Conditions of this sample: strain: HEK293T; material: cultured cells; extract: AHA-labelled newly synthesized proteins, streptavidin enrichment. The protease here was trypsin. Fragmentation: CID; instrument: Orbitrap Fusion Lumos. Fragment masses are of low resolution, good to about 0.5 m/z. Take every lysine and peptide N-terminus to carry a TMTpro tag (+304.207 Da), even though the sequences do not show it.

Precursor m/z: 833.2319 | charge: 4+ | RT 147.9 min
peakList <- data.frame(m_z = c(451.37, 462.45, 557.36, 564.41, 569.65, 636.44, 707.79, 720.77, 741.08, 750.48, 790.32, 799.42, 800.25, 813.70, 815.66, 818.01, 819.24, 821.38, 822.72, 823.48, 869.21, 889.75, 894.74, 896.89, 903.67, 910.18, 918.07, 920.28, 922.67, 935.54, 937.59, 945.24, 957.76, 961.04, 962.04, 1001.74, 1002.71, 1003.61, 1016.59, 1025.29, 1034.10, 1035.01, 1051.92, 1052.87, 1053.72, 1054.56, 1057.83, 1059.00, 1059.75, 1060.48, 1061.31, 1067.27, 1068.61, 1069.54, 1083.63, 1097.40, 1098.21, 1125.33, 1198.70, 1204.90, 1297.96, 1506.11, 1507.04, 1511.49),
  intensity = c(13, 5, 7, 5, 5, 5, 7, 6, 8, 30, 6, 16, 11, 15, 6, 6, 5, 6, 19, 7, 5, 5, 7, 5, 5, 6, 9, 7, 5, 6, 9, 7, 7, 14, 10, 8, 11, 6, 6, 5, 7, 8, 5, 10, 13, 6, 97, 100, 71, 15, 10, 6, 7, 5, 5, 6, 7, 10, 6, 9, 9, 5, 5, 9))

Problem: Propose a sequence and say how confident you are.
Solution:
* KGETIFVERPLVAAQFLWNALYR (confidence 95%)

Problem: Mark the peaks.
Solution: 451.37 (y3) | 636.44 (y5) | 935.54 (y7) | 1097.40 (y18^2) | 462.45 (b3^2) | 1025.29 (b13^2) | 1060.48 (b14^2) | 750.48 (b15^3) | 799.42 (b16^3) | 1052.87 (b22^3)

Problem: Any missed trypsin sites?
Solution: The number of missed sites is 1: after K1.

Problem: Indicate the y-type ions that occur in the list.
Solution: y3, y5, y7 and y18.